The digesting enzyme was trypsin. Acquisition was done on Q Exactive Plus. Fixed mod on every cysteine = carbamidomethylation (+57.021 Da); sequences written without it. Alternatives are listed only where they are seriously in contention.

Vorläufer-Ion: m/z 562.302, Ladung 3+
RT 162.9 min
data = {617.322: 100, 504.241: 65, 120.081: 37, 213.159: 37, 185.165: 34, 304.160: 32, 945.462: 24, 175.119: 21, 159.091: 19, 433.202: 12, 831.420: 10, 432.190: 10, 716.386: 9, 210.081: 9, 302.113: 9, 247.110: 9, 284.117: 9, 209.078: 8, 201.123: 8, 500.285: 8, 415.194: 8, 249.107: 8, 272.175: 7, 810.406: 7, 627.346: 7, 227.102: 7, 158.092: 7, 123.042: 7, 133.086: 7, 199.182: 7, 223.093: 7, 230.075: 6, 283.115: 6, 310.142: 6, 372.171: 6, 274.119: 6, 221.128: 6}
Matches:
- VLLDWINDVLAEER | very strong, 99%
Mods: none
Chemical formula: C76H121N19O24
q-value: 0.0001
Observed mass: 1683.884 Da
Ion assignments: y1+ 175.12, y2+ 304.16, y3+ 433.20, y4+ 504.24, y5+ 617.32, y6+ 716.39, y7+ 831.42, y8+ 945.46, b2+ 213.16, b5+ 627.35, y1-NH3+ 158.09, y3-H2O+ 415.19, a2+ 185.17, int. ND 230.08, int. DW-CO 274.12, int. DW 302.11, imm W 159.09